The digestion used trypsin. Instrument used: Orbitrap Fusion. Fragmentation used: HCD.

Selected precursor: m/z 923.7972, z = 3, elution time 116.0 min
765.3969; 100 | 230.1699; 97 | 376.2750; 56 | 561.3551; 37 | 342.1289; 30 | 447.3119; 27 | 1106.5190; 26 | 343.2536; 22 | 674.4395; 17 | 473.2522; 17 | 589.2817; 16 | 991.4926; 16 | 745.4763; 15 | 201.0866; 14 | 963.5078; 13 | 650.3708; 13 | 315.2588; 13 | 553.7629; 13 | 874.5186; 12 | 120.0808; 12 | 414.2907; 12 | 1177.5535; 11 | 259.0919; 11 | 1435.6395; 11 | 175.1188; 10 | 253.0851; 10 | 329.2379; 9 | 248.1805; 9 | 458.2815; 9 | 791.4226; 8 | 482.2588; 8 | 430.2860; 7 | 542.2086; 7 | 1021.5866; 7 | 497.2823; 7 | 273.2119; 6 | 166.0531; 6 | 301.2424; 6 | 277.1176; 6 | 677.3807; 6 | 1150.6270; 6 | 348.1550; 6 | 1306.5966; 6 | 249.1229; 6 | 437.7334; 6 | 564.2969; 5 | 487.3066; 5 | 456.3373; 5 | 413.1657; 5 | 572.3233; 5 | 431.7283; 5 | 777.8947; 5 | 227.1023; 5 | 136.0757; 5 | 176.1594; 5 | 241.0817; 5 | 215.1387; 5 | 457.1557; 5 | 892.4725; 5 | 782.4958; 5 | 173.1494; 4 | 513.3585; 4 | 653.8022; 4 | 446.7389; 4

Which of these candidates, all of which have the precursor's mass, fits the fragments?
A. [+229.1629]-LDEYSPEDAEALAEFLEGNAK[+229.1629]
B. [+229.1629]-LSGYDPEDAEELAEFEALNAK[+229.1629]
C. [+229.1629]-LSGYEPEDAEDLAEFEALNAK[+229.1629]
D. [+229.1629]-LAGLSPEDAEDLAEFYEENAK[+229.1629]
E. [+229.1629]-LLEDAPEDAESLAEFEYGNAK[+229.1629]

B, i.e. [+229.1629]-LSGYDPEDAEELAEFEALNAK[+229.1629].

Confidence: confident, 99%
Fragment assignments: 376.28 -> y1, 447.31 -> y2, 561.36 -> y3, 674.44 -> y4, 745.48 -> y5, 874.52 -> y6, 1021.59 -> y7, 1150.63 -> y8, 343.25 -> b1, 430.29 -> b2, 487.31 -> b3, 650.37 -> b4, 765.40 -> b5, 991.49 -> b7, 1106.52 -> b8, 1177.55 -> b9, 1306.60 -> b10, 1435.64 -> b11, 315.26 -> a1, 201.09 -> int. AE, 227.10 -> int. PE, 241.08 -> int. EE-H2O, 249.12 -> int. EF-CO, 259.09 -> int. EE, 277.12 -> int. EF, 342.13 -> int. DPE, 348.16 -> int. AEF, 413.17 -> int. PEDA, 457.16 -> int. DPED, 542.21 -> int. PEDAE, 120.08 -> immonium F, 136.08 -> immonium Y, 230.17 -> tag ion